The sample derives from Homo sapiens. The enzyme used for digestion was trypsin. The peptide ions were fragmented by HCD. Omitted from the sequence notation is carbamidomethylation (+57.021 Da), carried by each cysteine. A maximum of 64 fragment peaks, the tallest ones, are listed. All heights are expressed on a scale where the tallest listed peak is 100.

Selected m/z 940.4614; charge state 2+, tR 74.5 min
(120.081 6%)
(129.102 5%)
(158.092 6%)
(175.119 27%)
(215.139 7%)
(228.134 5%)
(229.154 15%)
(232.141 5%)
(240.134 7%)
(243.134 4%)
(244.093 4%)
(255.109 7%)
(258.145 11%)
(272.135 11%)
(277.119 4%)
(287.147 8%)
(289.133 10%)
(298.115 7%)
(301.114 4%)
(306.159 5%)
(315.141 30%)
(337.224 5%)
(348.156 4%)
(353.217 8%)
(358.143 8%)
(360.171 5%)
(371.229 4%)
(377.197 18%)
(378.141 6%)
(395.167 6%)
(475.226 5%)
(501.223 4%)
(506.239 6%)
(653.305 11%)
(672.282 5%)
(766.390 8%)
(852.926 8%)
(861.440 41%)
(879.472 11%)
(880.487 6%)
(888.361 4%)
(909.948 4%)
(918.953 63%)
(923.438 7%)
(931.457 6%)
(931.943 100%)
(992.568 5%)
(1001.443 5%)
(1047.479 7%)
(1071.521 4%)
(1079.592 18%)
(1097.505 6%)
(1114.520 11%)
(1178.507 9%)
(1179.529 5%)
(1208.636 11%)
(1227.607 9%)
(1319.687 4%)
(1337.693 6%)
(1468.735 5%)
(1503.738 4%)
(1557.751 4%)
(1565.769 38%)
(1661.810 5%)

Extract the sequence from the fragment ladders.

The precursor appears at m/z 940.4614 with charge 2+; its neutral mass is 1878.908 Da.

Series: y; read from: C-terminus; start: water plus a proton (19.018):
y1 175.119: +156.101 = R
y2 306.159: +131.040 = M
y3 377.197: +71.038 = A
y4 506.239: +129.042 = E
y5 653.305: +147.066 = F
y6 766.390: +113.085 = L/I
y7 879.472: +113.082 = L/I
y8 992.568: +113.096 = L/I
y9 1079.592: +87.024 = S
y10 1208.636: +129.044 = E
y11 1337.693: +129.057 = E
y12 1468.735: +131.042 = M
y13 1565.769: +97.034 = P
Mass difference, last y ion to MH+: 314.15 = maybe Q + W; order not shown

Stepping through the b ions from the N-terminus, beginning from a proton (1.007):
b2 315.141: +314.134 = maybe Q + W; order not shown
b? 672.282: +357.141 = an unassigned stretch
b? 888.361: +216.079 = maybe D + T, or E + S; order not shown
b? 1001.443: +113.082 = L/I
b? 1114.520: +113.077 = L/I
b? 1227.607: +113.087 = L/I

Sequence with mass gaps: (314.134 Da)PMEESLLLFEAMR. L stands for leucine or isoleucine, which have the same mass.

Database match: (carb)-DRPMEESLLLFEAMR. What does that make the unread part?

314.134 Da is (carb)-DR, whose residues add up to 314.134.
Total: 1878.897 Da calculated, 1878.908 Da from the precursor.

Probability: 90%
Peaks accounted for: 120.08: Imm-F | 158.09: y1-NH3 | 175.12: y1 | 277.12: int FE | 287.15: a2 | 289.13: y2-NH3 | 298.12: b2-NH3 | 306.16: y2 | 315.14: b2 | 348.16: int FEA | 358.14: int PME | 360.17: y3-NH3 | 377.20: y3 | 395.17: b3-NH3 | 501.22: b8++ | 506.24: y4 | 653.31: y5 | 672.28: b5 | 766.39: y6 | 852.93: y14-NH3++ | 861.44: y14++ | 879.47: y7 | 888.36: b7 | 931.46: parent-H2O++ | 931.94: parent-NH3++ | 992.57: y8 | 1001.44: b8 | 1079.59: y9 | 1097.51: b9-NH3 | 1114.52: b9 | 1208.64: y10 | 1227.61: b10 | 1337.69: y11 | 1468.74: y12 | 1565.77: y13